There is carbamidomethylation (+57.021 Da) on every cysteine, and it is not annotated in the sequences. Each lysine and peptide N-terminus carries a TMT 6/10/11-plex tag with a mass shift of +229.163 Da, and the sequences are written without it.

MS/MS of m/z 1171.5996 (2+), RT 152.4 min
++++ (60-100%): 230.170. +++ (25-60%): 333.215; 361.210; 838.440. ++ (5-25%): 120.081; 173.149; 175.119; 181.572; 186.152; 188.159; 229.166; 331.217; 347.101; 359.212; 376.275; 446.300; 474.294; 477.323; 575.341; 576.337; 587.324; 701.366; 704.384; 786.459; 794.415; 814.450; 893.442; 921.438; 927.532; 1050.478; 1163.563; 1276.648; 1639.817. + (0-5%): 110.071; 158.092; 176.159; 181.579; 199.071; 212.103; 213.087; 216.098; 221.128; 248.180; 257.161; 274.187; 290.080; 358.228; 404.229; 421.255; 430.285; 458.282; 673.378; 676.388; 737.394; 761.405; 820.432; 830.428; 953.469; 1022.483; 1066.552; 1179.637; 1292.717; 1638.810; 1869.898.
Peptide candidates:
1) MITEGCEILLDTSQTFVR (firm)
Elemental formula: C98[13C]4H169N24[15N]O33S2; Calculated mass: 2341.1861 Da; Source protein: Ras-specific guanine nucleotide-releasing factor 1 (Rasgrf1, P27671); Residues: 446-463; Organism: Mus musculus
Identified fragments: 120.08 immonium F | 158.09 y1-NH3 | 175.12 y1 | 216.10 internal SQ | 230.17 intact tag | 257.16 y2-NH3 | 274.19 y2 | 290.08 internal CE | 333.22 a1 | 347.10 internal EGC | 361.21 b1 | 404.23 y3-NH3 | 421.26 y3 | 446.30 a2 | 474.29 b2 | 575.34 b3 | 676.39 a4 | 704.38 b4 | 737.39 y6 | 761.41 b5 | 820.43 y7-H2O | 838.44 y7 | 893.44 a6 | 921.44 b6 | 953.47 y8 | 1022.48 a7 | 1050.48 b7 | 1066.55 y9 | 1163.56 b8 | 1179.64 y10 | 1276.65 b9 | 1292.72 y11 | 1638.81 y14 | 1639.82 y14 iso1

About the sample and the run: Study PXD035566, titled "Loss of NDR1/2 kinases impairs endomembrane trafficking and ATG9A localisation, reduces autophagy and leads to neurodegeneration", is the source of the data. The origin of the sample is Mus musculus. The study asks how loss of the kinases NDR1 and NDR2 in neurons affects brain proteostasis, endocytosis and autophagy. Hippocampi from five neuron-specific Ndr1/2 double knockout mice and five control littermates at postnatal day 20 were TMT 10-plex labelled and analysed for total proteome and phosphoproteome. Only two runs are deposited: one high-pH fraction of the total proteome acquired with two fragmentation methods. Sample details: strain: C57BL/6J background; material: hippocampus; time: postnatal day 20; extract: total proteome (phospho-enrichment flow-through), high-pH reversed-phase fraction; tmt mix: 5 control and 5 Ndr1/2 double knockout hippocampi; fraction: high-pH fraction 4. The proteins had been digested by trypsin. The instrument in this experiment was Orbitrap Eclipse; ions were fragmented by HCD.